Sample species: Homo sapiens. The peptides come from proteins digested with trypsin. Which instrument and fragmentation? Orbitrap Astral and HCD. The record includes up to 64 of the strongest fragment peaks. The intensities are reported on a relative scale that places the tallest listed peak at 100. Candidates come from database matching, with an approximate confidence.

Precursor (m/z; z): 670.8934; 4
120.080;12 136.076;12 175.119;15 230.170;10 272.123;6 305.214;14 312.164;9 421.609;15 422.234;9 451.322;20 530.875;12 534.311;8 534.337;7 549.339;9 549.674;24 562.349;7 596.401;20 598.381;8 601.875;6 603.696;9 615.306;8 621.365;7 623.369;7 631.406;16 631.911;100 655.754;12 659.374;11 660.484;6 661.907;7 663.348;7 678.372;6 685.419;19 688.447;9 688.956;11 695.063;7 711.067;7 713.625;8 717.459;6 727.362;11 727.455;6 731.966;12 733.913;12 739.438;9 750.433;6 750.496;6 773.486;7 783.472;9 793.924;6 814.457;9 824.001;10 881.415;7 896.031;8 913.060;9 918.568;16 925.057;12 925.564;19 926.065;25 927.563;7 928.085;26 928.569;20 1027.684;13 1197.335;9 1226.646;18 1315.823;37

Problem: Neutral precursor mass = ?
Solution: 2679.544 Da, found by subtracting 1.00728 from the m/z and multiplying the difference by 4.

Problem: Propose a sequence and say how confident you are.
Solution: (tmtpro)-K(tmtpro)LPLMALSTTMAESFK(tmtpro)
Estimated probability: 99%

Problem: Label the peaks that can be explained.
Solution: y1 at 451.322, y2 at 598.381, y3 at 685.419, y4 at 814.457, b4^2 at 530.875, b5^2 at 596.401, b6^2 at 631.911, b7^2 at 688.447, b8^2 at 731.966, b9-H2O^2 at 773.486, b10-H2O^2 at 824.001, b12-H2O^2 at 925.057, imm. F at 120.080, tag ion at 305.214, b12-H2O^2+i at 925.564, b12-H2O^2+2i at 926.065

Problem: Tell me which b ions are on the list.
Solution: b4, b5, b6, b7 and b8.

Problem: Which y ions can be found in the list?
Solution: y1, y2, y3 and y4.

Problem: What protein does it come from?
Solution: Bargin (BARGIN, Q6ZT62), residues 79 to 94 (shared; other genes: 1).

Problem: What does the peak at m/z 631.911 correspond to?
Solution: Identity of m/z 631.911: b6^2 - the first 6 residues (KLPLMA), charge 2+.